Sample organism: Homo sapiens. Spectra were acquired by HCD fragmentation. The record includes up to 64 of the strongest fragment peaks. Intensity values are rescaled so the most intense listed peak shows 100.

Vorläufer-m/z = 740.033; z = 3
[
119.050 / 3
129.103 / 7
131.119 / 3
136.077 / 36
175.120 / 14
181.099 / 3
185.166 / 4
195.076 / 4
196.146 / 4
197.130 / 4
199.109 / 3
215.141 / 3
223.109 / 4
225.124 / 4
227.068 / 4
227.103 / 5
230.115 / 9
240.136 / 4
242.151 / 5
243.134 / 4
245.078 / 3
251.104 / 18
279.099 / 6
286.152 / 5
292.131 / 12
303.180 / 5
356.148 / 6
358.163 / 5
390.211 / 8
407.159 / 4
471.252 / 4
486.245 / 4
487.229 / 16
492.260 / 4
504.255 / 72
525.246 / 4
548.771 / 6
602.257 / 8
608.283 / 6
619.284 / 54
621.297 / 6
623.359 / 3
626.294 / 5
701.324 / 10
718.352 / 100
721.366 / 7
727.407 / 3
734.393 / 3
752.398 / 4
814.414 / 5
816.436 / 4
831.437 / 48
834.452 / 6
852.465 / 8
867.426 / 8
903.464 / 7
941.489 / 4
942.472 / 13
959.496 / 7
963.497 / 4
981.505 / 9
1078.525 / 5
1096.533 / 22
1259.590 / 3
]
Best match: TQTGHTLLEDYQIVDNSQR
Match confidence: firm
Other candidates: none close
Mods: none
Molecular formula: C93H148N28O35
Monoisotopic mass: 2217.0662 Da
Matched intensity: 87%
Cleavages seen: 14 of 18
Protein's organism: Homo sapiens
Order taken from the database: T1-Q2, T3-H5
Peak identities: [(136.077, "Imm-Y"), (175.120, "y1+"), (197.130, "int. TL-H2O"), (215.141, "int. TL"), (225.124, "int. LE-H2O"), (227.068, "int. ED-H2O"), (230.115, "b2+"), (242.151, "int. QI"), (243.134, "int. LE"), (245.078, "int. ED"), (251.104, "int. DY-CO"), (279.099, "int. DY"), (286.152, "y2-NH3+"), (292.131, "int. YQ"), (303.180, "y2+"), (358.163, "int. LED"), (390.211, "y3+"), (407.159, "int. DYQ"), (471.252, "y8-H2O++"), (486.245, "y4-H2O+"), (487.229, "y4-NH3+"), (504.255, "y4+"), (525.246, "b5+"), (548.771, "b10++"), (602.257, "y5-NH3+"), (608.283, "b6-H2O+"), (619.284, "y5+"), (621.297, "b11-H2O++"), (626.294, "b6+"), (701.324, "y6-NH3+"), (718.352, "y6+"), (721.366, "b7-H2O+"), (814.414, "y7-NH3+"), (831.437, "y7+"), (834.452, "b8-H2O+"), (852.465, "b8+"), (941.489, "y8-H2O+"), (942.472, "y8-NH3+"), (959.496, "y8+"), (963.497, "b9-H2O+"), (981.505, "b9+"), (1078.525, "b10-H2O+"), (1096.533, "b10+"), (1259.590, "b11+")]